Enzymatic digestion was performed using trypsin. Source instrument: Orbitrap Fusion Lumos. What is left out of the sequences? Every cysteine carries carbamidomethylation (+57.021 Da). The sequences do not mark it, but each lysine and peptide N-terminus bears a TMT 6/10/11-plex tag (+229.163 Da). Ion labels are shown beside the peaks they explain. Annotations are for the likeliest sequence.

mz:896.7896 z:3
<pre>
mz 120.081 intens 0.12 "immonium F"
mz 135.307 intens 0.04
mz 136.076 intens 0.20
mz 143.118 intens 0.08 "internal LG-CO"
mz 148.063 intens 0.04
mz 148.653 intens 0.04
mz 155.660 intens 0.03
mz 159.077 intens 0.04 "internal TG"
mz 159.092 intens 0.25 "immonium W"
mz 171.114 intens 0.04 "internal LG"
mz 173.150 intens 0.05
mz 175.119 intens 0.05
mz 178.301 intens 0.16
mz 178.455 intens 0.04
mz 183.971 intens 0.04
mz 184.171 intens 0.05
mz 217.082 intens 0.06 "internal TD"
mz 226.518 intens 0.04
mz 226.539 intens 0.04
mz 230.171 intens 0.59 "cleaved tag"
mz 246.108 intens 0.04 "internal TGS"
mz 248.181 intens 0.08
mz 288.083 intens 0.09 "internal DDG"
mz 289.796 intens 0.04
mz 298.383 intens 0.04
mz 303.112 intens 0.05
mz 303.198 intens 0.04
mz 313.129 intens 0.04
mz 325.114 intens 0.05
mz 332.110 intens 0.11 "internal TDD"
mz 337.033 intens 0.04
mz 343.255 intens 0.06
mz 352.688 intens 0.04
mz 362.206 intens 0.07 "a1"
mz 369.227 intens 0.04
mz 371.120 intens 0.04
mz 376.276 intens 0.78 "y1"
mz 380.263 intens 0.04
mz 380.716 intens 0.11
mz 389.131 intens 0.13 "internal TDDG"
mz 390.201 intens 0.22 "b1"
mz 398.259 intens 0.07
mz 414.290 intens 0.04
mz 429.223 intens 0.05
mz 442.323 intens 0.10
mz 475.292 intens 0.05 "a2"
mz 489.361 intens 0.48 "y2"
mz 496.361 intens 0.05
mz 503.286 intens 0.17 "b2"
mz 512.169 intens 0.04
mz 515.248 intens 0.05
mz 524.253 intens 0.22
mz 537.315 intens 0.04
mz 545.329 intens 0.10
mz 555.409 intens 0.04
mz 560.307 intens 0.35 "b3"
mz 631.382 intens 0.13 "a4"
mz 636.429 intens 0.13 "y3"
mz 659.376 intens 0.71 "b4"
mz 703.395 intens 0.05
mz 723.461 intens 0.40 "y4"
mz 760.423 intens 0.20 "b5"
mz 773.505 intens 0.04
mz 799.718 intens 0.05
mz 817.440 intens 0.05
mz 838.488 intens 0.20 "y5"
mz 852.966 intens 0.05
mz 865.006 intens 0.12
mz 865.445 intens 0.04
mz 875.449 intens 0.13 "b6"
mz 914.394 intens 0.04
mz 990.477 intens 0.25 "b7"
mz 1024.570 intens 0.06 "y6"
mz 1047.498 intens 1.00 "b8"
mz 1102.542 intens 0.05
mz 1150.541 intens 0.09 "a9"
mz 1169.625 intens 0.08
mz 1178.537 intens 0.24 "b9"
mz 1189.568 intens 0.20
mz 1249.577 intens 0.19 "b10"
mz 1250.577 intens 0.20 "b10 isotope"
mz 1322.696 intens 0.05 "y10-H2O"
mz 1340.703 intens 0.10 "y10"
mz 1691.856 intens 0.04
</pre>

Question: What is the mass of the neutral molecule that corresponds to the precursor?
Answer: 2687.347 Da, where the mass equals 3 times (m/z − 1.00728).

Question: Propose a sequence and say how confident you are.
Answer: CLGVTDDGMAVATGSWDSFLK
Reliability: 0.99

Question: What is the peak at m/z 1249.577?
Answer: The signal at m/z 1249.577 is annotated b10: the first 10 residues (CLGVTDDGMA), charge 1+.

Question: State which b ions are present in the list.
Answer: b1, b2, b3, b4, b5, b6, b7, b8, b9 and b10.

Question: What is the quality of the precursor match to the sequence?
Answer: The computed m/z is 896.7853; the error is therefore +4.8 ppm.